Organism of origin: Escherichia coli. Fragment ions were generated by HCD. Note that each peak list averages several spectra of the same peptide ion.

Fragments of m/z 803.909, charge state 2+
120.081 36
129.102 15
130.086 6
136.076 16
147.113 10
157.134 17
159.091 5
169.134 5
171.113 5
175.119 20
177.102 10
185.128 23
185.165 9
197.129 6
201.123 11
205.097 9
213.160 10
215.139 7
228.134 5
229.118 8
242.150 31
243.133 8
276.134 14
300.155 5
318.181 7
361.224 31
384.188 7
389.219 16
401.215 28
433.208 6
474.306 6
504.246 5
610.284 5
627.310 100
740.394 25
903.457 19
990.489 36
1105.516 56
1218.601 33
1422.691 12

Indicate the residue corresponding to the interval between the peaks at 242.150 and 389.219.
The step is 147.069; phenylalanine (F) has residue mass 147.068 and matches it.

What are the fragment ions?
175.119 y(1), 401.215 y(3), 627.310 y(5), 740.394 y(6), 903.457 y(7), 990.489 y(8), 1105.516 y(9), 1218.601 y(10), 1422.691 y(12), 185.128 b(2), 242.150 b(3), 389.219 b(4), 384.188 y(3)-NH3, 610.284 y(5)-NH3, 157.134 a(2), 361.224 a(4), 177.102 int. GF-CO, 201.123 int. LD-CO, 205.097 int. GF, 229.118 int. LD, 276.134 int. AGF, 318.181 int. GFL, 433.208 int. GFLD, 120.081 F immonium, 136.076 Y immonium

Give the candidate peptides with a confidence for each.
LAGFLDSYIPEPER 0.99

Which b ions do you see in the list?
b2, b3 and b4.

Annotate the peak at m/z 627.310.
At m/z 627.310 the ion is y(5), which denotes the last 5 residues (PEPER), charge 1+.

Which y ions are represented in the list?
y1, y3, y5, y6, y7, y8, y9, y10 and y12.

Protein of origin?
Elongation factor Tu 2 (tufB, P0CE48), residues 192 to 205 (shared; other genes: 1).